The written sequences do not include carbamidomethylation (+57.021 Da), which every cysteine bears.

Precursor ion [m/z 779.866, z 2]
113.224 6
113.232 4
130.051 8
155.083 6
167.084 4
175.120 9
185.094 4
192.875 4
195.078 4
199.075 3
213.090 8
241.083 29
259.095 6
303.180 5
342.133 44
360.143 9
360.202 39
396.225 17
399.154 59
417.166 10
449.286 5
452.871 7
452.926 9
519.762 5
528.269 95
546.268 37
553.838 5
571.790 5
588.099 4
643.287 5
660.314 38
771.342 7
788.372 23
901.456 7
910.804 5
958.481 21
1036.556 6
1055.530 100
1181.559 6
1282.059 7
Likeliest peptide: [Acetyl]-SETGSPGLQNGEGQR (confidence 99%)
PTMs: acetylation on the N-terminus | Calculated monoisotopic mass: 1557.7019 Da | Bonds covered: 13 of 14 | Organism: Homo sapiens | Neutral mass: 1557.717 Da | Order not shown by the fragments: G11-E12
What each peak is: y1 = 175.120 | y2 = 303.180 | y3 = 360.202 | y5 = 546.268 | y6 = 660.314 | y7 = 788.372 | y8 = 901.456 | y9 = 958.481 | y10 = 1055.530 | y10^2 = 528.269 | y11^2 = 571.790 | b1 = 130.051 | b2 = 259.095 | b3 = 360.143 | b4 = 417.166 | y6-NH3 = 643.287 | y10-NH3^2 = 519.762 | b2-H2O = 241.083 | b3-H2O = 342.133 | b4-H2O = 399.154 | int PG = 155.083 | int SP-H2O = 167.084 | int SP = 185.094 | int PGLQ = 396.225

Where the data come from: Sample source (organism): Homo sapiens. Acquired with HCD fragmentation.